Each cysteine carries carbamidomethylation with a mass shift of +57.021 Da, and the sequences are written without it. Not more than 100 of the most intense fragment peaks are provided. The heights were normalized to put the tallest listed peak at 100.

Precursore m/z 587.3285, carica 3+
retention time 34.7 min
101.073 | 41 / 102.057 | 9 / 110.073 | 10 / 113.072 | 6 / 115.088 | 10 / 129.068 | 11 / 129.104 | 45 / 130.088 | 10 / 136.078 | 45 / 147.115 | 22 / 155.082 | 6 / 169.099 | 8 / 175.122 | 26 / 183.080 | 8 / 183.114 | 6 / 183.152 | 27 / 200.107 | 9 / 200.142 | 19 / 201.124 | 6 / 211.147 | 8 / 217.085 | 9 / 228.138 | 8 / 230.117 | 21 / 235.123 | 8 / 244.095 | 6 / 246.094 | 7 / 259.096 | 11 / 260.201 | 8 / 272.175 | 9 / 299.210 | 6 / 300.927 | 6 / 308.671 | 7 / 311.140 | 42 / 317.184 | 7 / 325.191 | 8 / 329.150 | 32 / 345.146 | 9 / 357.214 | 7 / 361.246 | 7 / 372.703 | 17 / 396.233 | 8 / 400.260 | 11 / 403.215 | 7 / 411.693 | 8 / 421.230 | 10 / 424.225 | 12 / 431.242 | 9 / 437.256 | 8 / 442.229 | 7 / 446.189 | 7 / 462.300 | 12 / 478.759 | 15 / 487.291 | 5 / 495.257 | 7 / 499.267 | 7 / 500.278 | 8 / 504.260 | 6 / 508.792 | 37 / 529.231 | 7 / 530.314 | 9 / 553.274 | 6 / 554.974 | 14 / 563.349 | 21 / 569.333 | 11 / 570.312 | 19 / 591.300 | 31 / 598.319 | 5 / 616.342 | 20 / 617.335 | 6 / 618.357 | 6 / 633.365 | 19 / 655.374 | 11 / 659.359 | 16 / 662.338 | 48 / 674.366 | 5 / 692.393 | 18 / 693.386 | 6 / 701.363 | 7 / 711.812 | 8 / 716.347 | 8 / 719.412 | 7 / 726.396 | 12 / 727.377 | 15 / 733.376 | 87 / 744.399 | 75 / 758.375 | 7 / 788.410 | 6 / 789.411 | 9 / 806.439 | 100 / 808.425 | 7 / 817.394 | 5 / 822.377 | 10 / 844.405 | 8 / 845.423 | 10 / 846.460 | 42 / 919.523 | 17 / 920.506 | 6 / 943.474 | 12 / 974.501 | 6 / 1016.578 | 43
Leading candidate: AKVTSEQPLNETTTIK
Match probability: 99%
PTMs: none; Monoisotopic mass: 1758.9363 Da; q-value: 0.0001; Neutral mass: 1758.964 Da; Order taken from the database: A1-K2
Peak identities: y7 806.439; b7 744.399; y1-H2O 129.104; y9 1016.578; immonium Q 101.073; y9^2+ 508.792; y1 147.115; y5 563.349; b6 616.342; b2 200.142; y6 692.393; b7^2+ 372.703; y8 919.523; b7-NH3 727.377; y4 462.300; b7-H2O 726.396; b4 400.260; y1-NH3 130.088; b8^2+ 421.230; int(SEQ) 345.146; y7-NH3 789.411; immonium E 102.057; y9-NH3^2+ 500.278; y2 260.201; int(PLN) 325.191; b6^2+ 308.671; y3 361.246; b3 299.210; b2-NH3 183.114; b5 487.291

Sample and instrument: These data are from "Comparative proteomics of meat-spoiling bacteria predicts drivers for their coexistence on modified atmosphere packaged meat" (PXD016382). Conditions of this sample: material: bacterial cells; medium: meat simulation medium; time: exponential growth phase. The digesting enzyme was trypsin. Spectra from Q Exactive HF-X, fragmentation method HCD.